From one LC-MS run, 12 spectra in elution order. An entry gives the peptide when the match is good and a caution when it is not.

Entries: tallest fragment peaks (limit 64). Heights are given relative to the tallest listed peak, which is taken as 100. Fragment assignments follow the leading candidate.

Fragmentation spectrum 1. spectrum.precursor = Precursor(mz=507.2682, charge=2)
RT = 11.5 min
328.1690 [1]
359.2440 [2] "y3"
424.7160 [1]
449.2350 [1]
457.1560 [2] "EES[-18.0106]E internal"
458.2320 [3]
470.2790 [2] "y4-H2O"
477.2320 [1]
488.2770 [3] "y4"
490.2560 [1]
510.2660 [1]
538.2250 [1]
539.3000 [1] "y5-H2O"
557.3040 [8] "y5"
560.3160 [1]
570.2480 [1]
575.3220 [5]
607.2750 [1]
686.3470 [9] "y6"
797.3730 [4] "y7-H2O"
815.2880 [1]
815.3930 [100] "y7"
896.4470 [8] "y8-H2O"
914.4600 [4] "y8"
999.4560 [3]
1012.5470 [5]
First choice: VVEES[-18.0106]ELAR (40%) or VVEE[-18.0106]SELAR (20%) or VVEESE[-18.0106]LAR (20%)
Localization is not certain.

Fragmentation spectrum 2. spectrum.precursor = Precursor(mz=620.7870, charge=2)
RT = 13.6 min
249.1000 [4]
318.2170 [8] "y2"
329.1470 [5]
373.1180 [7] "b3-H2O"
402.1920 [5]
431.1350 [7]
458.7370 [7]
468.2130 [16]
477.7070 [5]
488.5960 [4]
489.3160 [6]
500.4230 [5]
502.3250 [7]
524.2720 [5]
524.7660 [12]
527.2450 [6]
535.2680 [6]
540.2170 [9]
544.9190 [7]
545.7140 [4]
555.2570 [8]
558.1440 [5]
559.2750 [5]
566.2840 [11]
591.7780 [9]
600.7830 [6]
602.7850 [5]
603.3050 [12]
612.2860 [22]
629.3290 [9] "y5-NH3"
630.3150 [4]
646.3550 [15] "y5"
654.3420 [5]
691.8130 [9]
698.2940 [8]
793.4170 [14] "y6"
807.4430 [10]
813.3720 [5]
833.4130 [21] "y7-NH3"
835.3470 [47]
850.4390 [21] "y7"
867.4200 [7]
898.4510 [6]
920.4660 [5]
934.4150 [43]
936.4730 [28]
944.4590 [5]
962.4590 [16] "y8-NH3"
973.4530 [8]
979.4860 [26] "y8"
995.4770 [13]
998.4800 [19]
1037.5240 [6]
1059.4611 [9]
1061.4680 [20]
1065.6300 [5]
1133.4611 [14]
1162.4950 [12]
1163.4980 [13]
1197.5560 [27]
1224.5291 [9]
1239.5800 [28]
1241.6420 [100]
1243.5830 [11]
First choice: C[+57.0215]TEGFNVDK[+43.0058]K (80%) or C[+57.0215]TEGFNVDKK[+43.0058] (10%)
Localization is not certain.

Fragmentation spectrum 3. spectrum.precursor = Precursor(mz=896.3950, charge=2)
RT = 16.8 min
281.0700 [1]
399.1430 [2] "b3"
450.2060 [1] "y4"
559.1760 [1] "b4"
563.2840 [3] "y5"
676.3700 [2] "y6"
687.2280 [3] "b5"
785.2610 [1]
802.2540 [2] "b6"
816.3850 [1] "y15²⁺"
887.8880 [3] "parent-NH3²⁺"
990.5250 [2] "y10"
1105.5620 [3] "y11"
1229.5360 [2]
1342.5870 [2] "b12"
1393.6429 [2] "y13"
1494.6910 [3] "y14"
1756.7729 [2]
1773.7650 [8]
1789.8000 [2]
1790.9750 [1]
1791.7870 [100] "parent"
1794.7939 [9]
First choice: C[+57.0215]HTC[+57.0215]QN[+0.9840]GGTVILMDGK (99%)
Molecular formula: C71H118N22O26S3; Calculated mass: 1790.7750 Da; Bonds covered: 9 of 15

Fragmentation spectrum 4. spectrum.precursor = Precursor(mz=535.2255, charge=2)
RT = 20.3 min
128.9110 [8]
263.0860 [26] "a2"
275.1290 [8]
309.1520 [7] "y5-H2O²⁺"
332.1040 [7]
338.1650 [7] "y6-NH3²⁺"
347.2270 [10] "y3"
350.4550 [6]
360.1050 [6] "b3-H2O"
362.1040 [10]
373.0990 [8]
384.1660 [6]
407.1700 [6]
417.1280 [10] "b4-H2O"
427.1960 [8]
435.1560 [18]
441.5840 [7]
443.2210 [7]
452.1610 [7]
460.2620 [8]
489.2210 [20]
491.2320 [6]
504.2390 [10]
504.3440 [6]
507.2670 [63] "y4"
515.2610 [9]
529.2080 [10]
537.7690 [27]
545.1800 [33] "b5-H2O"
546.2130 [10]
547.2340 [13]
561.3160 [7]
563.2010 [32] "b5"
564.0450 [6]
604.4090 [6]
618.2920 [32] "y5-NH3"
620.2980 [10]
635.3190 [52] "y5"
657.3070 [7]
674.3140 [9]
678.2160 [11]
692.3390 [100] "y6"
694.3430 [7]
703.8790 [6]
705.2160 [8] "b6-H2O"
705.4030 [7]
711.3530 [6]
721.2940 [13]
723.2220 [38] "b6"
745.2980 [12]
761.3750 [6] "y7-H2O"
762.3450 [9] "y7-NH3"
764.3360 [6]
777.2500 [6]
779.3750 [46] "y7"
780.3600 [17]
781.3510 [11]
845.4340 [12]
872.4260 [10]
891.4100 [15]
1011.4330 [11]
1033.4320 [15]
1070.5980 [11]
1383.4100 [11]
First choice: C[+39.9949]FSGQC[+57.0215]ISK (65%)

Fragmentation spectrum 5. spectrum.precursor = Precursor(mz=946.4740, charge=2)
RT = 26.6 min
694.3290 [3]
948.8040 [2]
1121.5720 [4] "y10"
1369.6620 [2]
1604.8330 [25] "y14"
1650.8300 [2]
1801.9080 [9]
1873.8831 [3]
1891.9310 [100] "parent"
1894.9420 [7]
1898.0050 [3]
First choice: [+57.0215]-VMPIC[+57.0215]LPSKDYAEVGR (30%) or VM[+57.0215]PIC[+57.0215]LPSKDYAEVGR (5%)
Localization is not certain.

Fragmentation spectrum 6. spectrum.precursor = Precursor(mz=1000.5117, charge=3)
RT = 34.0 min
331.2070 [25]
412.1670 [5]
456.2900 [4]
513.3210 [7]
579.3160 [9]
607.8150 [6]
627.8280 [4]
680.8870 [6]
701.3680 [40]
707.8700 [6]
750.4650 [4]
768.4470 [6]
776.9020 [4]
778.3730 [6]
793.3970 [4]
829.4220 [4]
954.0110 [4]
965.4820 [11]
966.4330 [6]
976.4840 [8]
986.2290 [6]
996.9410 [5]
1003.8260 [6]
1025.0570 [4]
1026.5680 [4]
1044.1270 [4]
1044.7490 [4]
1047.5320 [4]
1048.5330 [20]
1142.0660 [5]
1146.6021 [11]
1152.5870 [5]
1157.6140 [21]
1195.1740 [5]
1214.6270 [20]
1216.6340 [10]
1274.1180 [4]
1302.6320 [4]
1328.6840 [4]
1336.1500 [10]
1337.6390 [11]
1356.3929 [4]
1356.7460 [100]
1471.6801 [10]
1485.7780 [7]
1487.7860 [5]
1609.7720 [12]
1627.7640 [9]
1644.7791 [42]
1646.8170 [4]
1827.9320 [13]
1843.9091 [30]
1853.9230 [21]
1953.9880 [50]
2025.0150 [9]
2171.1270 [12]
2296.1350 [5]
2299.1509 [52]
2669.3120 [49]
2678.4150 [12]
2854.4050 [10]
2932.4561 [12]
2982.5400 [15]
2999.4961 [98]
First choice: no confident match

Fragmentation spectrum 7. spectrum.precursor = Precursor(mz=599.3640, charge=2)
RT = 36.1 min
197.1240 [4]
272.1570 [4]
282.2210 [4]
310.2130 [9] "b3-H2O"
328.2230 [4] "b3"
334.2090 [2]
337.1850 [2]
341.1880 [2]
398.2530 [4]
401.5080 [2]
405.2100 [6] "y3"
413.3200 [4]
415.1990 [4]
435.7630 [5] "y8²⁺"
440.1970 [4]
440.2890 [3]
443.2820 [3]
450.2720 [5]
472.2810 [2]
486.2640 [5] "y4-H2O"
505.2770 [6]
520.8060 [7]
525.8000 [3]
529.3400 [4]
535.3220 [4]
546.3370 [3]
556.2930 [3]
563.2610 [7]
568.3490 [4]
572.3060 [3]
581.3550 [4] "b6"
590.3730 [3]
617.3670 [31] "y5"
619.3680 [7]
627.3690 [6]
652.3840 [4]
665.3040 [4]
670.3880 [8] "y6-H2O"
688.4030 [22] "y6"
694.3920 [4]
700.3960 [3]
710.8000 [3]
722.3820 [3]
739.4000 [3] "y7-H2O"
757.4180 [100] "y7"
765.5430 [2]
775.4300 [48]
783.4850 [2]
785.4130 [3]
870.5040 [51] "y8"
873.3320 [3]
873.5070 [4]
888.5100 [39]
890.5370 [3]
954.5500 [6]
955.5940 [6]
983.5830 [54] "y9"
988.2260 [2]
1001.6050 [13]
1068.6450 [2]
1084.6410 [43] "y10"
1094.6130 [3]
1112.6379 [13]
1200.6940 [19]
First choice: ITLLS[-18.0106]ALVETR (85%)
Molecular formula: C54H96N14O16; Calculated mass: 1196.7129 Da; Bonds covered: 7 of 10

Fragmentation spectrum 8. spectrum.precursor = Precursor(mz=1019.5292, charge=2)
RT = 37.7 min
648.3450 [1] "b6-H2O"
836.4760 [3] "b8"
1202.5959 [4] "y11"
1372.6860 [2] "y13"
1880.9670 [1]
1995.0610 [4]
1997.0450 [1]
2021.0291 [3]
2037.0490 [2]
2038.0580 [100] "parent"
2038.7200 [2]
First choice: [+43.0058]-LAVTTHGLPC[+57.0215]LAWASAQAK (35%)

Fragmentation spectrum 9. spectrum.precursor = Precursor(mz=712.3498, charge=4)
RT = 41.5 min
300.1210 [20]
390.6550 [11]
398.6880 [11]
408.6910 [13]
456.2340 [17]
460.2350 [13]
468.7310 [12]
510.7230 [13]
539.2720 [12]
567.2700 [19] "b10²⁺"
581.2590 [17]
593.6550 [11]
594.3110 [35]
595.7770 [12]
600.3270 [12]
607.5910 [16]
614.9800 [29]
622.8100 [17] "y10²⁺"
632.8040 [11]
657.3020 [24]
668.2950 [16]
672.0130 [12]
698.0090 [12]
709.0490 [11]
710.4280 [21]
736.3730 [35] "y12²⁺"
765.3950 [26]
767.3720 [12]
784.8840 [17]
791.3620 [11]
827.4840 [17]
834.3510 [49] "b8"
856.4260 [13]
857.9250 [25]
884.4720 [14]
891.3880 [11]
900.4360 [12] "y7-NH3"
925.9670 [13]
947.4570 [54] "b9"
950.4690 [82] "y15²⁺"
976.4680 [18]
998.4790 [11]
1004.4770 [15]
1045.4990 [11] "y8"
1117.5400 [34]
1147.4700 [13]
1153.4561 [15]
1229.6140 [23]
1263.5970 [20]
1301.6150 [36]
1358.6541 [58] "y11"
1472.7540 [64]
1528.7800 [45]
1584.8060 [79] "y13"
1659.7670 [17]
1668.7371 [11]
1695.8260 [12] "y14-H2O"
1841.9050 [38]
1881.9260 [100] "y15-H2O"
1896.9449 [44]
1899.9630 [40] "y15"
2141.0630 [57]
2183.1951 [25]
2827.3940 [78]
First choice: SM[+15.9949]GGKEDLIWELLNQAQEH[+57.0215]FGKDK (15%) or SM[+15.9949]GGKEDLIWELLNQAQEHFGK[+57.0215]DK (10%) or SM[+15.9949]GGKEDLIWELLNQAQEHFGKD[+57.0215]K (5%)
Localization is not certain.

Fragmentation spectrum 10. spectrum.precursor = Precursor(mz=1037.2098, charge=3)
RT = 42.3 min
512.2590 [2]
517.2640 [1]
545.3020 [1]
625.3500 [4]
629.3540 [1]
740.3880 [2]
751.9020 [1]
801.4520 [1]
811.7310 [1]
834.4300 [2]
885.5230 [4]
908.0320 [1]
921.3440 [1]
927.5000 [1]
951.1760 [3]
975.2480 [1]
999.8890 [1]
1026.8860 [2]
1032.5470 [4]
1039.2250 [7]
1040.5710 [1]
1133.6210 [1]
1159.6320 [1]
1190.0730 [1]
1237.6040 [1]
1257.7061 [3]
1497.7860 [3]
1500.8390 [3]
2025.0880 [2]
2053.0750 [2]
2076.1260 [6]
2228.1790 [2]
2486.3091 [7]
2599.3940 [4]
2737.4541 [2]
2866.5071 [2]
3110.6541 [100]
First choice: unassigned

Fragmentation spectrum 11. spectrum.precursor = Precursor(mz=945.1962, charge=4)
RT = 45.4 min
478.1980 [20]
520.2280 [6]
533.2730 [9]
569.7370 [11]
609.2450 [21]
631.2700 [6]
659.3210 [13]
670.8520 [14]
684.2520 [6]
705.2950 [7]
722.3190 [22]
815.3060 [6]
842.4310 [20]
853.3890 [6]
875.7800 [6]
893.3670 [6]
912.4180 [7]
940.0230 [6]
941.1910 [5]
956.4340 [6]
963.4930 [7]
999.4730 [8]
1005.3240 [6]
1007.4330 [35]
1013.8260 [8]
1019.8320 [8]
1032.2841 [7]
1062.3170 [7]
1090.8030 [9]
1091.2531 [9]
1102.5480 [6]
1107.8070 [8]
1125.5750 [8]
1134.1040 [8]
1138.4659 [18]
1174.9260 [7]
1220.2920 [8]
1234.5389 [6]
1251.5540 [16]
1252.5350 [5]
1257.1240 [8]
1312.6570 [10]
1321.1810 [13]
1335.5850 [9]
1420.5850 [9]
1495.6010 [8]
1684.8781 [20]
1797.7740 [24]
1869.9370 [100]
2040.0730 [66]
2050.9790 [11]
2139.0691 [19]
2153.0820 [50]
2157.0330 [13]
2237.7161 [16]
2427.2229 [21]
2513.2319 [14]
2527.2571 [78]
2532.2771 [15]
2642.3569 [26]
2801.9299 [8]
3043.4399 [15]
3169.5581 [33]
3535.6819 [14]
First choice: unassigned

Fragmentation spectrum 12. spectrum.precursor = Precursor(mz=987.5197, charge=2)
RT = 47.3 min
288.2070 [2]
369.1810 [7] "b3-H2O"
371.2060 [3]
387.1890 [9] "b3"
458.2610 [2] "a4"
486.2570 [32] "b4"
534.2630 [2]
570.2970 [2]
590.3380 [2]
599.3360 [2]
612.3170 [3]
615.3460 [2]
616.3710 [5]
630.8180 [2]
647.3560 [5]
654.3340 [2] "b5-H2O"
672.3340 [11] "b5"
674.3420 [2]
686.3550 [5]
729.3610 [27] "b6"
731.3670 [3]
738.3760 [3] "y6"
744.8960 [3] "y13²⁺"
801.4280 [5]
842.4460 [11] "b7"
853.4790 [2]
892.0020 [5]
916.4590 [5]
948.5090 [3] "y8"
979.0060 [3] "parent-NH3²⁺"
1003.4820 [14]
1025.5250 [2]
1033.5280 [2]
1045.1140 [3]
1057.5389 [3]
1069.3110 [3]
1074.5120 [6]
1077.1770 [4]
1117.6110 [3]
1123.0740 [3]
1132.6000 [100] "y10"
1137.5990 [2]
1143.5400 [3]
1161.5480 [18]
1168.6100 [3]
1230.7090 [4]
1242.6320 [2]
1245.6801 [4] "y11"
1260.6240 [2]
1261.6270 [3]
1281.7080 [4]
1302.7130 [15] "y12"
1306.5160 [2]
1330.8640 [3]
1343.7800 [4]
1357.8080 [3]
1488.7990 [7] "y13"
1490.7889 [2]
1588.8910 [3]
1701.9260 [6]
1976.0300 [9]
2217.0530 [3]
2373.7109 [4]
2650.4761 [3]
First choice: [+43.0058]-ITEVWGIPSPIDTVFTR (40%)

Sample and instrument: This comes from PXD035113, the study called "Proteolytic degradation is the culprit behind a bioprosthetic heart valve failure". The sample material stems from Homo sapiens. Peptides were produced with trypsin as the protease. Measured on maXis.